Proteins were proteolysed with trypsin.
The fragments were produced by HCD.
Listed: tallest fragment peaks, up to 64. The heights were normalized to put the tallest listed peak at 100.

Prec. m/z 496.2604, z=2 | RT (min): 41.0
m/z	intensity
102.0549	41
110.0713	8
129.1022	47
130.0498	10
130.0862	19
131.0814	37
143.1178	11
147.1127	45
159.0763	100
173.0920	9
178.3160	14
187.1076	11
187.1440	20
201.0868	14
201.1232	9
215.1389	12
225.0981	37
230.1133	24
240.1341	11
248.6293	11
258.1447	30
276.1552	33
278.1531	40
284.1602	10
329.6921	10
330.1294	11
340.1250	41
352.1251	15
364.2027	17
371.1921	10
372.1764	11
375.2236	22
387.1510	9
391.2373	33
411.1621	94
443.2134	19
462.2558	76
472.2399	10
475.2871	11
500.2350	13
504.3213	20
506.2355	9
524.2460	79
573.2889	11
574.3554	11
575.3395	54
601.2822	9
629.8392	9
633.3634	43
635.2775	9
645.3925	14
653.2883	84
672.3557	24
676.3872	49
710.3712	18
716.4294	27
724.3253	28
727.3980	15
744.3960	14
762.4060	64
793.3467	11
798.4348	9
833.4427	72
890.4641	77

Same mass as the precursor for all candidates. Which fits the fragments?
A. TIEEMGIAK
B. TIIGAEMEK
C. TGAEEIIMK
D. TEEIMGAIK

C

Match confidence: 99%
Peak assignments:
Imm-E	102.0549
y_1-H2O	129.1022
y_1-NH3	130.0862
a_2	131.0814
y_1	147.1127
b_2	159.0763
b_3	230.1133
y_2	278.1531
internal AEE	330.1294
internal EEI	372.1764
internal GAEE	387.1510
y_3	391.2373
internal AEEI	443.2134
y_4	504.3213
a_6	573.2889
b_6	601.2822
y_5	633.3634
y_6-H2O	744.3960
y_6	762.4060
y_7	833.4427
y_8	890.4641
Likely interfering peptide: SHDALEASTLSVEK, charge 3, m/z 496.25; its peaks: b_2 225.0981, y_2 276.1552, b_3 340.1250, y_3 375.2236, b_4 411.1621, y_4 462.2558, b_5 524.2460, y_5 575.3395, b_6 653.2883, y_6 676.3872, b_7 724.3253